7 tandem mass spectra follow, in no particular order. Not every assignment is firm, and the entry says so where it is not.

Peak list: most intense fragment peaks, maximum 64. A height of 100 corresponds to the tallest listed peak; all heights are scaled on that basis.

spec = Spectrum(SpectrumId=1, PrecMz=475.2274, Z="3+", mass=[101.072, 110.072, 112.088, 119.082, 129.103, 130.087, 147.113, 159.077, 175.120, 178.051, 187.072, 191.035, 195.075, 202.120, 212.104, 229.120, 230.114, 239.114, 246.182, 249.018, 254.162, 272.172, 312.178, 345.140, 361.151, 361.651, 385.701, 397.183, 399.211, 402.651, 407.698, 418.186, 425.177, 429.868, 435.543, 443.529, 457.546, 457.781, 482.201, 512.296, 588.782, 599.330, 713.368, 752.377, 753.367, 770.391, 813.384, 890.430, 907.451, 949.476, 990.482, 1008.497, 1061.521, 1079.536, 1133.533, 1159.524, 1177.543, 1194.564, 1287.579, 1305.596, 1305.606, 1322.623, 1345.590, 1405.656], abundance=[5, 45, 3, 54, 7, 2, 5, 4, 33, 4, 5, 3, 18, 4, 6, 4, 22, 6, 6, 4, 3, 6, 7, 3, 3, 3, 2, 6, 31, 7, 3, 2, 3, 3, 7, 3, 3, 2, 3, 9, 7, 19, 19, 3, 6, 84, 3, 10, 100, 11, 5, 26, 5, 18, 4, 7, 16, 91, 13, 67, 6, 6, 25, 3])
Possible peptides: {"TQDATHGNSLSHR": "99%"}
Fragment matches:
  907.451 y8
  1194.564 y11
  770.391 y7
  1305.596 y12-NH3
  110.072 Imm-H
  175.120 y1
  399.211 y3
  1008.497 y9
  230.114 b2
  599.330 y5
  713.368 y6
  1079.536 y10
  1177.543 y11-NH3
  890.430 y8-NH3
  512.296 y4
  588.782 y11-H2O 2+
  312.178 y2
  212.104 b2-H2O
  1322.623 y12
  753.367 y7-NH3
  239.114 internal TH
  187.072 internal DA
  101.072 Imm-Q
  1061.521 y10-H2O
  990.482 y9-H2O
  159.077 internal DA-CO
  202.120 a2
  425.177 internal DATH
  112.088 Imm-R-NH3
  752.377 y7-H2O
  345.140 b3
  385.701 y7 2+

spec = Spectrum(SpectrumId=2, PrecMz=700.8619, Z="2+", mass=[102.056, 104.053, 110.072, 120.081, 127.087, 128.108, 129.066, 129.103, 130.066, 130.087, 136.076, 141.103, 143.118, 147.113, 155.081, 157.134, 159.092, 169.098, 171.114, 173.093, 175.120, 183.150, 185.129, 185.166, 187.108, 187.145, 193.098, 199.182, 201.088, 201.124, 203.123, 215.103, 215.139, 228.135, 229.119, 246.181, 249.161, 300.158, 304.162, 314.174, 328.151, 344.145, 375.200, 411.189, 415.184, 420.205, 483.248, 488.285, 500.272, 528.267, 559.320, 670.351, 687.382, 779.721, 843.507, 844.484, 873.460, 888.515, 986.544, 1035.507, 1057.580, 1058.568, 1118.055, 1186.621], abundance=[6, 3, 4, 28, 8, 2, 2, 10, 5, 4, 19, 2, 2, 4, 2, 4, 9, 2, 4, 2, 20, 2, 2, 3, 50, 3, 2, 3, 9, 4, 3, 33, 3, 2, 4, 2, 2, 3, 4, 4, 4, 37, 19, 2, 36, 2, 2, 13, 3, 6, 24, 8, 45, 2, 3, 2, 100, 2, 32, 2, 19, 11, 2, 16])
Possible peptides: {"DVEALWQAIAER": "99%"}
Fragment matches:
  873.460 y7
  187.108 a2
  687.382 y6
  344.145 b3
  415.184 b4
  215.103 b2
  986.544 y8
  559.320 y5
  175.120 y1
  375.200 y3
  1057.580 y9
  1186.621 y10
  488.285 y4
  159.092 Imm-W
  201.088 internal EA
  670.351 y6-NH3
  528.267 b5
  102.056 Imm-E
  157.134 internal AL-CO
  314.174 internal EAL
  229.119 internal VE
  201.124 internal VE-CO
  304.162 y2
  500.272 a5
  300.158 internal VEA
  173.093 internal EA-CO
  185.129 internal AL

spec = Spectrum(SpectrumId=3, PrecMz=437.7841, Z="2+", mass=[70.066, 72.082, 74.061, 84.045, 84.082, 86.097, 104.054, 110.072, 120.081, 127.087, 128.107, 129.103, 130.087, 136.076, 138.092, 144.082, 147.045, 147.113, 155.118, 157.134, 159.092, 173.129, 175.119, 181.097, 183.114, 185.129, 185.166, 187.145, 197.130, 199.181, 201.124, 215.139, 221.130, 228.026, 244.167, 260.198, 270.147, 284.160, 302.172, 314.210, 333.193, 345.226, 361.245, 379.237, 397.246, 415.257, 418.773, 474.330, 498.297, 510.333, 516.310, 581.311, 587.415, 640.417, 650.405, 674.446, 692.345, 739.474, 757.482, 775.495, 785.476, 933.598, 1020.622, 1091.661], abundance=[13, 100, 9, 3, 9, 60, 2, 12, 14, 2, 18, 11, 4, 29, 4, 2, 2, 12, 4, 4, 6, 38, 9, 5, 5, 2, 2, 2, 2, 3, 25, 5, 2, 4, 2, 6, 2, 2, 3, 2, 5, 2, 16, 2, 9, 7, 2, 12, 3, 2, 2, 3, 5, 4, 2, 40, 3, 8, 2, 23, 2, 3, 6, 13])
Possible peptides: {"VTSIITLK": "99%"}
Fragment matches:
  72.082 Imm-V
  86.097 Imm-L/I
  674.446 y6
  173.129 a2
  201.124 b2
  775.495 y7
  361.245 y3
  474.330 y4
  147.113 y1
  129.103 y1-H2O
  74.061 Imm-T
  84.082 Imm-K-NH3
  415.257 internal TSII
  260.198 y2
  587.415 y5
  183.114 b2-H2O
  215.139 internal IT
  130.087 y1-NH3
  302.172 internal TSI
  197.130 internal IT-H2O
  284.160 internal TSI-H2O
  314.210 internal SII
  187.145 internal IT-CO
  270.147 b3-H2O
  757.482 y7-H2O

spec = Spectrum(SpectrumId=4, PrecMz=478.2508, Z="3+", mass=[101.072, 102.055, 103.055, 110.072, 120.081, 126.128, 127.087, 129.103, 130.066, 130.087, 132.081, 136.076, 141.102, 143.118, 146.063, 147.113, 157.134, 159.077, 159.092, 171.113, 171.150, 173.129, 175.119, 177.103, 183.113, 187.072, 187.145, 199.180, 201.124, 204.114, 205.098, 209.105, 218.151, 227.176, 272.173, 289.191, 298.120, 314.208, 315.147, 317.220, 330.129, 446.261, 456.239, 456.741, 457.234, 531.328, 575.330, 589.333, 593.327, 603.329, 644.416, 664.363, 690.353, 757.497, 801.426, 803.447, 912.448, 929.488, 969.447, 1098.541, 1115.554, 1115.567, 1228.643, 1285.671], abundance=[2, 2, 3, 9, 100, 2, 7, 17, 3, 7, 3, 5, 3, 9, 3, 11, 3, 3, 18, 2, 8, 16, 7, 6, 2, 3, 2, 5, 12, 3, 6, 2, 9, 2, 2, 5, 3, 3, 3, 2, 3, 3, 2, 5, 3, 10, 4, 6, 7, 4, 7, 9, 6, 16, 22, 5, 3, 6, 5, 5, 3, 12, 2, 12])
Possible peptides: {"FGIWQHAFEVAK": "99%"}
Fragment matches:
  120.081 Imm-F
  801.426 y7
  159.092 Imm-W
  129.103 y1-H2O
  201.124 y2-NH3
  1115.567 y9
  1285.671 y11
  147.113 y1
  664.363 y6
  110.072 Imm-H
  143.118 internal GI-CO
  218.151 y2
  130.087 y1-NH3
  593.327 y5
  205.098 b2
  929.488 y8
  177.103 a2
  1098.541 y9-NH3
  446.261 y4
  315.147 internal WQ
  101.072 Imm-Q
  1228.643 y10
  171.113 internal GI
  456.239 y8-H2O 2+
  102.055 Imm-E
  317.220 y3
  209.105 internal HA

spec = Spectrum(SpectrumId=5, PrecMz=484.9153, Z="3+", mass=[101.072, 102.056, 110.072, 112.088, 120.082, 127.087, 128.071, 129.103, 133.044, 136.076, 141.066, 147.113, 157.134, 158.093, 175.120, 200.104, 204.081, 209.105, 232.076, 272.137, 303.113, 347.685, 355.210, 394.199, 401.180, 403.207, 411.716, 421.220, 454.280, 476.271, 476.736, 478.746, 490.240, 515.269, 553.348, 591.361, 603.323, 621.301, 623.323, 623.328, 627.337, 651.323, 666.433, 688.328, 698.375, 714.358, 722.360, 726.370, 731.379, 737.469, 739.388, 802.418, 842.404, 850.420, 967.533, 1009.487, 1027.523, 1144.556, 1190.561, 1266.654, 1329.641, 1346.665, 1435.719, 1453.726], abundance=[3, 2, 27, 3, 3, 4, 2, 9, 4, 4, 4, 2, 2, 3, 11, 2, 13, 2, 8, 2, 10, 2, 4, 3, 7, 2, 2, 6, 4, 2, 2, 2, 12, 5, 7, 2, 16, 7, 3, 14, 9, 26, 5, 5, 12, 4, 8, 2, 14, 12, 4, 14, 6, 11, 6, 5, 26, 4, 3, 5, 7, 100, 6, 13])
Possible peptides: {"RDELHAQLSNNR": "99%"}
Fragment matches:
  110.072 Imm-H
  651.323 b5
  603.323 y5
  802.418 y7
  731.379 y6
  623.328 a5
  490.240 y4
  850.420 b7
  175.120 y1
  722.360 b6
  401.180 b3
  714.358 y6-NH3
  101.072 Imm-Q
  158.093 y1-NH3
  112.088 Imm-R-NH3
  272.137 b2
  403.207 y3
  102.056 Imm-E

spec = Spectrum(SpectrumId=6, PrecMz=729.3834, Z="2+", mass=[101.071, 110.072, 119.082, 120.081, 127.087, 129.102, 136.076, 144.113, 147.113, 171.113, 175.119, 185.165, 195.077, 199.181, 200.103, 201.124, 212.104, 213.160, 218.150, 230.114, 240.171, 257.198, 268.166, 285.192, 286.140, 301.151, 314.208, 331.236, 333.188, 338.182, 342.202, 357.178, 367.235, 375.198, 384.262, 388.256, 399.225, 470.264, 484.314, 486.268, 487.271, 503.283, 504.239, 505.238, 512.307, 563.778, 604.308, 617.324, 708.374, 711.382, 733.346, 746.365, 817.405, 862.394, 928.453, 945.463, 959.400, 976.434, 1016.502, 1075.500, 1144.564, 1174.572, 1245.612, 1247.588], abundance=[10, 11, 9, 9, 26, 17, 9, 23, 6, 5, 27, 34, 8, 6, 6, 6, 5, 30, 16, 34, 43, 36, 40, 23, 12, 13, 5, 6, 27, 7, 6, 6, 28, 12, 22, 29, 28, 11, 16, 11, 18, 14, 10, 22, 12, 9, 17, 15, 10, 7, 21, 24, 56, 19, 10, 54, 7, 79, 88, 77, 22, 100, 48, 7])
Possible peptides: {"IVTQAQAEIEAER": "99%"}
Fragment matches:
  1016.502 y9
  817.405 y7
  945.463 y8
  1245.612 y11
  185.165 a2
  213.160 b2
  175.119 y1
  746.365 y6
  1144.564 y10
  617.324 y5
  301.151 internal TQA
  375.198 y3
  101.071 Imm-Q
  504.239 y4
  563.778 y10-H2O 2+
  314.208 b3

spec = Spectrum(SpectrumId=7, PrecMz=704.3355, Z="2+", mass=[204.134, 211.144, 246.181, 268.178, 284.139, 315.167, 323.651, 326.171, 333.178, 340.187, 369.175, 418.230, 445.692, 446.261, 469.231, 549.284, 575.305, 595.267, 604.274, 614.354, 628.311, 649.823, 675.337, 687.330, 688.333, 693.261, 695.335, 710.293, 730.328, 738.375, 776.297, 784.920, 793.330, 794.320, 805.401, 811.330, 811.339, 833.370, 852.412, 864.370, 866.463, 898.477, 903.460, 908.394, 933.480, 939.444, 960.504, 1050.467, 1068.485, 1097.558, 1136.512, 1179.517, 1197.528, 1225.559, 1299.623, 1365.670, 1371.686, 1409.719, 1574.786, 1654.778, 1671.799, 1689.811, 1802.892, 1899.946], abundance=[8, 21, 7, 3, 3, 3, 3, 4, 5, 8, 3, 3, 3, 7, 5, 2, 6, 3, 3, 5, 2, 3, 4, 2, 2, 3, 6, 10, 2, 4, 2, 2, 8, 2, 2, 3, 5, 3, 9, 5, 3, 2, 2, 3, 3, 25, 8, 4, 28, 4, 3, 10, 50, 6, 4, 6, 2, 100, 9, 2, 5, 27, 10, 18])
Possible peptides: {"LPEADDFSSEAVK": "75%"}
Fragment matches:
  1197.528 y11
  1068.485 y10
  211.144 b2
  1179.517 y11-H2O
  340.187 b3
  246.181 y2
  446.261 y4
  695.335 prec-H2O 2+
  1050.467 y10-H2O

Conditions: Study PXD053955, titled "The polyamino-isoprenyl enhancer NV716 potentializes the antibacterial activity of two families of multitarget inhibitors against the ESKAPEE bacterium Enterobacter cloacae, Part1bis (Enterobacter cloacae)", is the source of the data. The biological source of the sample is Enterobacter cloacae. Cells treated overnight with probe plus NV716 were bead-lysed, clicked to desthiobiotin-PEG3-azide and enriched on streptavidin. Proteins ran briefly into a NuPAGE gel and were trypsin digested. LC-MS/MS ran on a Q Exactive Plus with HCD, label-free quantification. Enzymatic digestion was performed using trypsin. The instrument used was Q Exactive Plus. Charge deconvolution was applied to those fragments whose charge was readable.